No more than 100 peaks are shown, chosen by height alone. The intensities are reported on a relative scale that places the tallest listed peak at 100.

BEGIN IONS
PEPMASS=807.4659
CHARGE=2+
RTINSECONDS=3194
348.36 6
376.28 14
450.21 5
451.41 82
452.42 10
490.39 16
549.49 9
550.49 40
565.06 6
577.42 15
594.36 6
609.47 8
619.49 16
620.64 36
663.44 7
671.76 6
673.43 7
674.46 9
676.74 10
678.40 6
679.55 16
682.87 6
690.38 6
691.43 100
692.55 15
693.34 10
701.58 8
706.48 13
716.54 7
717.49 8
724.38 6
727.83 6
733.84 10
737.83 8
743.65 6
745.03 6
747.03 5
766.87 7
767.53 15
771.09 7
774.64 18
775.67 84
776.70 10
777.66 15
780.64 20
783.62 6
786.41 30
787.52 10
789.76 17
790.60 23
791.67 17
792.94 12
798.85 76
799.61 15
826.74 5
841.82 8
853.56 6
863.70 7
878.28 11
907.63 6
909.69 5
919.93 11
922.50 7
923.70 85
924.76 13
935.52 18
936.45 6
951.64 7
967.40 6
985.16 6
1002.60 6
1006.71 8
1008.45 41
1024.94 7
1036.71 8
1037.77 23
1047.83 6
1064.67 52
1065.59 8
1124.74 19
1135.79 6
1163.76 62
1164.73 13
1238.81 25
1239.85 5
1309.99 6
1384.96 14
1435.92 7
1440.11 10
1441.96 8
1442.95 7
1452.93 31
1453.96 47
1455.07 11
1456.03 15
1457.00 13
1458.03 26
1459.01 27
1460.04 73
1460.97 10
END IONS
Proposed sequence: [TMTpro]-ANSNPFEVK[TMTpro] (99%)
Theoretical neutral mass: 1612.9070 Da
Error: +6.3 ppm
Explained intensity: 45%
Cleavages seen: 8 of 8
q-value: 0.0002
Fragment assignments: 348.36 a1, 376.28 b1, 451.41 y1, 452.42 y1 iso1, 490.39 b2, 549.49 a3, 550.49 y2, 577.42 b3, 663.44 a4, 673.43 b4-H2O, 674.46 b4-NH3, 679.55 y3, 691.43 b4, 692.55 b4 iso1, 798.85 precursor-H2O++, 826.74 y4, 907.63 a6, 923.70 y5, 924.76 y5 iso1, 935.52 b6, 936.45 b6 iso1, 1036.71 a7, 1037.77 y6, 1064.67 b7, 1065.59 b7 iso1, 1124.74 y7, 1135.79 a8, 1163.76 b8, 1164.73 b8 iso1, 1238.81 y8, 1239.85 y8 iso1

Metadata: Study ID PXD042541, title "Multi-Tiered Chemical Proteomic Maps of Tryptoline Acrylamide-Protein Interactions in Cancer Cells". Organism of origin: Homo sapiens. Recorded for this sample: strain: Ramos; material: cells. Proteolysis: trypsin. The peptide ions were fragmented by CID. Fragment m/z values are accurate only to about 0.5.